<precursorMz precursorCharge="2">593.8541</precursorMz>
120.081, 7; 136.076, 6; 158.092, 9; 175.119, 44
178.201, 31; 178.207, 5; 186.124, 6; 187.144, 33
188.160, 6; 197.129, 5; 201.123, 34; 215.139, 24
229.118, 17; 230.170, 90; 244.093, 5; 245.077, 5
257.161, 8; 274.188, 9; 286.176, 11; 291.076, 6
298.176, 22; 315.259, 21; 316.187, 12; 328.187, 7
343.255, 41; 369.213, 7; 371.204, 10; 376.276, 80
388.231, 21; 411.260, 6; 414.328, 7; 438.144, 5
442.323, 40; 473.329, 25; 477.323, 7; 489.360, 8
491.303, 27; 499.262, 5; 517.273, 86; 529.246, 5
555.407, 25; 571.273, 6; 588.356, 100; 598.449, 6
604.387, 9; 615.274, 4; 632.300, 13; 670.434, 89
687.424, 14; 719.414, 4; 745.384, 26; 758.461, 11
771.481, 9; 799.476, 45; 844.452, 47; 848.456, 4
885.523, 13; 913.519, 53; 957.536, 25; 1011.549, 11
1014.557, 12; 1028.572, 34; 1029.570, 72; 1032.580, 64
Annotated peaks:
175.119 → y1
274.188 → y2
388.231 → y3
517.273 → y4
632.300 → y5
745.384 → y6
844.452 → y7
343.255 → b1
442.323 → b2
555.407 → b3
670.434 → b4
799.476 → b5
913.519 → b6
158.092 → y1-NH3
257.161 → y2-NH3
371.204 → y3-NH3
499.262 → y4-H2O
615.274 → y5-NH3
315.259 → a1
414.328 → a2
771.481 → a5
885.523 → a6
201.123 → LD-CO internal
229.118 → LD internal
244.093 → EN internal
245.077 → DE internal
328.187 → VLD internal
230.170 → intact tag
Call: [TMT6plex]-LVLDENVR (prob. 0.99)
Chemical formula: C49[13C]4H92N13[15N]O16
Monoisotopic mass: 1185.6920 Da
Intensity explained: 52%
Bonds covered: 7 of 7
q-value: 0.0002
Taxon: Mus musculus
Observed mass: 1185.694 Da
Stretches of unproven order: none

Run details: The sample was sourced from Mus musculus. Recorded for this sample: run type: fraction series; material: liver; genotype: Hlcs floxed; time: 24 h fasted; tmt mix: eGFP-injected control and iCre-injected Hlcs liver knockout; fraction: 13. Digest: trypsin. The instrument in this experiment was Orbitrap Fusion Lumos; ions were fragmented by HCD.